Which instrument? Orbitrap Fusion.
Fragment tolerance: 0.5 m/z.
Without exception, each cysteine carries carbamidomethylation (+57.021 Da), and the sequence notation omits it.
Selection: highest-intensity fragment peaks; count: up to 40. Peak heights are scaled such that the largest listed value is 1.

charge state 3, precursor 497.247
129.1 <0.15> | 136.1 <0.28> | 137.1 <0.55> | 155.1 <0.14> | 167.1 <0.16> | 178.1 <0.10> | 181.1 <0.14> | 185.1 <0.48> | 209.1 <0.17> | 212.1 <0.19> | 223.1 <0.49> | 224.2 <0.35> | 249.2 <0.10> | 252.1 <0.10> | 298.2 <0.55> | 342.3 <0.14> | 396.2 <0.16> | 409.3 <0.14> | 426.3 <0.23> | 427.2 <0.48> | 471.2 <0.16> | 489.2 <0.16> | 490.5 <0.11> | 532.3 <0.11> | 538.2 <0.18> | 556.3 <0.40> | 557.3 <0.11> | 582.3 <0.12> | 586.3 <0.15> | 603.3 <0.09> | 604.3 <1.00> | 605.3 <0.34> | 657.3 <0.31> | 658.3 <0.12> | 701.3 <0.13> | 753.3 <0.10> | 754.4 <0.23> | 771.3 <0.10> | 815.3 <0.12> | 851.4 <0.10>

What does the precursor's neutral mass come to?
1488.719 Da, where the mass equals 3 times (m/z − 1.00728).

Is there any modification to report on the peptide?
Yes, the following: a heavy SILAC label on K4 and a heavy SILAC label on R13.

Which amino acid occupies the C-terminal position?
Arginine, i.e. R.

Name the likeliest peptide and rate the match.
EPSK(+8.01)GDPNTEEIR(+10.01), 99%

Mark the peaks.
b6-H2O at 604.3; y2 at 298.2; y1 at 185.1; y3 at 427.2; y4 at 556.3; b6-H2O iso1 at 605.3; y5 at 657.3; y6-NH3 at 754.4; y4-H2O at 538.2; b2-H2O at 209.1; b5-H2O at 489.2; y1-H2O at 167.1; y3-H2O at 409.3; b7-H2O at 701.3; b8-H2O at 815.3; y5 iso1 at 658.3; b10^2 at 532.3; y4 iso1 at 557.3; y6 at 771.3; y6-H2O at 753.3